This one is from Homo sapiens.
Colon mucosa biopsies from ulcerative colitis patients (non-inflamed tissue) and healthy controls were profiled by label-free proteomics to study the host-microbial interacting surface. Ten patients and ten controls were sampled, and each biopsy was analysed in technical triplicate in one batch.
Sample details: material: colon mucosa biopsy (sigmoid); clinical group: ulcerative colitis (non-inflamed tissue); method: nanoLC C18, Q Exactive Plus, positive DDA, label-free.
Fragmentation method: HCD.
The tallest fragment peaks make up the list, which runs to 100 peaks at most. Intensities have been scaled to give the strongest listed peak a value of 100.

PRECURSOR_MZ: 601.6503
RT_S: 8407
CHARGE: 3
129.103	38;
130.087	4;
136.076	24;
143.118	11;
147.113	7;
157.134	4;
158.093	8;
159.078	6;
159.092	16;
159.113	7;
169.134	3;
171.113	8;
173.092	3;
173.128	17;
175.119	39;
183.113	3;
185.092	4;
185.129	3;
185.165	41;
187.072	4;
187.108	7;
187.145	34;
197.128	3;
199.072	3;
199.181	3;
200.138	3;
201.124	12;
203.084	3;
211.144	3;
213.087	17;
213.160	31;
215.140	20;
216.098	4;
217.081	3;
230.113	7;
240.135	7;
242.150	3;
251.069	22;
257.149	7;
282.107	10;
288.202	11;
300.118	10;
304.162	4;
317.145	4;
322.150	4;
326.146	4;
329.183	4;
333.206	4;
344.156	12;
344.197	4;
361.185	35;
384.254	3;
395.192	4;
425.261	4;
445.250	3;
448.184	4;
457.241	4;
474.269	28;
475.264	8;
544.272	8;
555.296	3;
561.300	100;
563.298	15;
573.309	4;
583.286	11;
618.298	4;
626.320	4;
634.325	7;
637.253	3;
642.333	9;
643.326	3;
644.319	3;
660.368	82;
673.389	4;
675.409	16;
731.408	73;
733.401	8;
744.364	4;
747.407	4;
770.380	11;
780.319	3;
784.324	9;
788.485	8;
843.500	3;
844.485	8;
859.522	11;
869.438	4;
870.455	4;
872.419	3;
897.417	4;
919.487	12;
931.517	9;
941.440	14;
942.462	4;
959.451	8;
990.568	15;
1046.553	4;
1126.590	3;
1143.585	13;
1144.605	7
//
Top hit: IVMTQSPDSLAVSLGER, 99%
Modified residues: none
Mass error: +2.6 ppm
Bonds covered: 14 of 16
Measured neutral mass: 1801.929 Da
Order taken from the database: I1-V2, S6-P7
Identified fragments:
- internal-AV-CO, 143.12
- internal-LA-CO, 157.13
- y1-NH3, 158.09
- internal-GE-CO, 159.08
- internal-VS-CO, 159.11
- internal-AV, 171.11
- internal-SL-CO, 173.13
- y1, 175.12
- internal-SL-H2O, 183.11
- internal-SP, 185.09
- internal-LA, 185.13
- a2, 185.17
- internal-GE, 187.07
- internal-VS, 187.11
- internal-SL, 201.12
- internal-PD, 213.09
- b2, 213.16
- internal-QS, 216.10
- internal-TQ, 230.11
- internal-SPD-H2O, 282.11
- internal-SPD, 300.12
- y2, 304.16
- internal-TQS, 317.15
- y3-NH3, 344.16
- b3, 344.20
- y3, 361.19
- b4, 445.25
- internal-MTQS, 448.18
- y4-NH3, 457.24
- y4, 474.27
- y5-NH3, 544.27
- b5-H2O, 555.30
- y5, 561.30
- y11-H2O 2+, 563.30
- b5, 573.31
- b6-H2O, 642.33
- y6, 660.37
- y7, 731.41
- y8, 844.49
- b8, 872.42
- y9, 931.52
- b9-H2O, 941.44
- b9, 959.45
- y10, 1046.55
- y11-NH3, 1126.59
- b11, 1143.59